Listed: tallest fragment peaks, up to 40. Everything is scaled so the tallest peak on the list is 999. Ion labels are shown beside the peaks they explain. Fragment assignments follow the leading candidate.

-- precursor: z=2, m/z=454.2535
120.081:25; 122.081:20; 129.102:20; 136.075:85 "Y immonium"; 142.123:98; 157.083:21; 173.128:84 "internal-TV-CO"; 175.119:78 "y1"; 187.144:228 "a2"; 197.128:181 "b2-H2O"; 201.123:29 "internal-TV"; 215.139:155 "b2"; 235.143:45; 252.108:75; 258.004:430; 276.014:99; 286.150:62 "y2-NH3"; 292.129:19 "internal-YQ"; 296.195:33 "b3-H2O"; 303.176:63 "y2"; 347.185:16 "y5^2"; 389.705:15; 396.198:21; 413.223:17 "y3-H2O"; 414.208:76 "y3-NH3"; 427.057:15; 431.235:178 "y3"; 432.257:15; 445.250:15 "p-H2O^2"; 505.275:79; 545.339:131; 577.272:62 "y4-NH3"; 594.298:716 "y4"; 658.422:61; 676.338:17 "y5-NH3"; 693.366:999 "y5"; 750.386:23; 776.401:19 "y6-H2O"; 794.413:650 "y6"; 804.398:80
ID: ITVYQQR
Chance of being right: 0.99
Precursor error: +0.1 ppm | Explained intensity: 75% | Taxon: Spironucleus salmonicida | Precursor neutral mass: 906.492 Da

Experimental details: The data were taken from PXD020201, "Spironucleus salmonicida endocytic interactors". The material is from Spironucleus salmonicida. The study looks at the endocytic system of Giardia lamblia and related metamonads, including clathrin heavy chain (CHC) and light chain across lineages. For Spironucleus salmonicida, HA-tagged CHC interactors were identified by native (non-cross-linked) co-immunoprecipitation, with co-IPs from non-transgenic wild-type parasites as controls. Conditions of this sample: extract: native anti-HA co-immunoprecipitation eluate. The protein sample was treated with trypsin for digestion. What were the spectra measured on? Orbitrap Fusion Lumos.